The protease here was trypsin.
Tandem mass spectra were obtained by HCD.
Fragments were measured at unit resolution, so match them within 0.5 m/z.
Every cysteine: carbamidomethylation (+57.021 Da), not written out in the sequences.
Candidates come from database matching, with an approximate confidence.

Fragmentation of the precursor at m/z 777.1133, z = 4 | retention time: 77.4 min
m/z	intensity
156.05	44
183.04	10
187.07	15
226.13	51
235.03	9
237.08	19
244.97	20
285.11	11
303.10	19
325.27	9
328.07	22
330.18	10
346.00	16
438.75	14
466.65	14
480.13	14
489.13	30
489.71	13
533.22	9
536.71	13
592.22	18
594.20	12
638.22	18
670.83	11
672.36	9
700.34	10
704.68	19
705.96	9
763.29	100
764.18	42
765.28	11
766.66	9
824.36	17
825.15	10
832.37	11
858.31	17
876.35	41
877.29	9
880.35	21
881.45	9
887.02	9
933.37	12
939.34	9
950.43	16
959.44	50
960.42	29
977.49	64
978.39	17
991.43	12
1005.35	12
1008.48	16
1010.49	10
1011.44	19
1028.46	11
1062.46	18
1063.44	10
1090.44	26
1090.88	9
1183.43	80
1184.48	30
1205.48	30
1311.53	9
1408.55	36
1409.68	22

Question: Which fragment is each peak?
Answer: 156.05 [y1]; 303.10 [y2]; 638.22 [y5]; 824.36 [y7]; 939.34 [y8]; 1183.43 [y10]; 592.22 [y10++]; 1311.53 [y11]; 1408.55 [y12]; 1008.48 [y17++]; 763.29 [b6]; 876.35 [b7]; 438.75 [b7++]; 977.49 [b8]; 489.13 [b8++]; 1090.44 [b9]; 1205.48 [b10]; 1010.49 [b17++]; 285.11 [y2-H2O]; 237.08 [b2-NH3]; 858.31 [b7-H2O]; 959.44 [b8-H2O]; 226.13 [a2]; 1062.46 [a9]; 533.22 [y4-H2O or a4]; 764.18 [b6 M+1]; 877.29 [b7 M+1]; 978.39 [b8 M+1]; 1184.48 [y10 M+1]; 1409.68 [y12 M+1]

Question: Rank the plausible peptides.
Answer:
* RPCFSDLTLDETYVPKPFDGESFTFH [confident]

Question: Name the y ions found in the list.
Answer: y1, y2, y5, y7, y8, y10, y11, y12 and y17.

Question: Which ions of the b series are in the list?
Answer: b6, b7, b8, b9, b10 and b17.

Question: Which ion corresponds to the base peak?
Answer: The ion b6 accounts for m/z 763.29: the first 6 residues (RPCFSD), charge 1+.